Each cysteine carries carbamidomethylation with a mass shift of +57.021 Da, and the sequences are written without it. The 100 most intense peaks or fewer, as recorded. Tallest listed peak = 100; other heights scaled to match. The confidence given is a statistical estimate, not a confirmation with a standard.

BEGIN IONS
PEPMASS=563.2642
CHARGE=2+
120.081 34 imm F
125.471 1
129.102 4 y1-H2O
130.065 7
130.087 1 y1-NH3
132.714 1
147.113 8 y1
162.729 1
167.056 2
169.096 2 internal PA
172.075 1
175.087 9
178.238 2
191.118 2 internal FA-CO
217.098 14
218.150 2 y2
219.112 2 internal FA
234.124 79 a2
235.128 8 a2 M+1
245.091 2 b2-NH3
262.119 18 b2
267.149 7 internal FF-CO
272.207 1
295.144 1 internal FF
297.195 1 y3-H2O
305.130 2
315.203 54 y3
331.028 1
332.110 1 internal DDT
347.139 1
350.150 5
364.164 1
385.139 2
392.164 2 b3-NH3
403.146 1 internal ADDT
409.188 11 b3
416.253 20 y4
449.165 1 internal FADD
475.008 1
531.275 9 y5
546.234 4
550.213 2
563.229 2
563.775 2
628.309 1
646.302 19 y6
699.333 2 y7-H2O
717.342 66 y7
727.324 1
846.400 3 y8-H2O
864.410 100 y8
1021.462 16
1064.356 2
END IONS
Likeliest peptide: NFFADDTPAK
Confidence: 99%
Error: +0.0 ppm; Intensity explained: 85%; Bonds covered: 8 of 9; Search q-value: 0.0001; Protein match: Uncharacterized protein LOC113508942 isoform X1 (LOC113508942, A0A7E5X5Q3); Position in protein: 1644-1653; Precursor neutral mass: 1124.514 Da; Stretches of unproven order: N1-F2

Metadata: Species listed for the study: Spodoptera frugiperda and Trichoplusia ni. The sample: strain: High Five; material: cells; extract: tryptic peptides, high pH reversed-phase prefractionated; method: MaxQuant Andromeda peak list, HCD FTMS. Enzymatic digestion was performed using trypsin. Fragments with a clear isotope pattern were recalculated as singly charged ions.